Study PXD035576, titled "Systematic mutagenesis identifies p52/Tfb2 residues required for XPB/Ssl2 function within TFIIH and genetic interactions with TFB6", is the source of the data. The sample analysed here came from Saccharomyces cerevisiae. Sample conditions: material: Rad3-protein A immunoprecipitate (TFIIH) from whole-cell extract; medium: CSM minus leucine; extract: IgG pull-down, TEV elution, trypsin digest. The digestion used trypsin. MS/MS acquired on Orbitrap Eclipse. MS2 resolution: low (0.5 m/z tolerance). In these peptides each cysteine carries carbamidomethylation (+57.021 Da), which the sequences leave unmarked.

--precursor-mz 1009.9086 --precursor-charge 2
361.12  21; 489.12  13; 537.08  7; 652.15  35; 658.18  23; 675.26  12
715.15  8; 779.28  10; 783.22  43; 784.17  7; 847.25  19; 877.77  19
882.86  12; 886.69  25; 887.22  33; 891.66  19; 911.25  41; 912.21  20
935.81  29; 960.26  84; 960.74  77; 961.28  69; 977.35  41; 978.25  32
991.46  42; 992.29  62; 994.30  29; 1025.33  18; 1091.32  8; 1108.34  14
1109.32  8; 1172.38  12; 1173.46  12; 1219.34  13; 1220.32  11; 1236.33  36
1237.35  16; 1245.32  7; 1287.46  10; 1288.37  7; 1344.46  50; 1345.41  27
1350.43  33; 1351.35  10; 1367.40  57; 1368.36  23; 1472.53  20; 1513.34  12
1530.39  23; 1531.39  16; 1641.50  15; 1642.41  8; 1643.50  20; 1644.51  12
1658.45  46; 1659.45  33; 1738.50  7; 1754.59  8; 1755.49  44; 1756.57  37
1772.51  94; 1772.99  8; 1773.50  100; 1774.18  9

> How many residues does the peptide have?
It contains 18 residues.

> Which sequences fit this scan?
1) GGNFGNQGDFNQMYQNPM, 99%

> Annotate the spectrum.
361.12	y3
489.12	y4
652.15	y5
783.22	y6
911.25	y7
1025.33	y8
1172.38	y9
1287.46	y10
1344.46	y11
1472.53	y12
1643.50	y14
675.26	b7
847.25	b9
994.30	b10
1108.34	b11
1236.33	b12
1367.40	b13
1530.39	b14
1658.45	b15
1772.51	b16
658.18	b7-17
715.15	b8-17
1091.32	b11-17
1219.34	b12-17
1350.43	b13-17
1641.50	b15-17
1754.59	b16-18
784.17	y6 isotope
912.21	y7 isotope
1109.32	b11 isotope
1220.32	b12-17 isotope
1237.35	b12 isotope
1288.37	y10 isotope
1345.41	y11 isotope
1351.35	b13-17 isotope
1368.36	b13 isotope
1531.39	b14 isotope
1642.41	b15-17 isotope
1644.51	y14 isotope
1659.45	b15 isotope

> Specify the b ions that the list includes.
b7, b9, b10, b11, b12, b13, b14, b15 and b16.

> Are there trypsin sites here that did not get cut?
Missed sites: 0.

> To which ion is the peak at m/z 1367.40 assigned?
mz=1367.40; ion=b13; description=the first 13 residues (GGNFGNQGDFNQM), charge 1+

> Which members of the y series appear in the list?
y3, y4, y5, y6, y7, y8, y9, y10, y11, y12 and y14.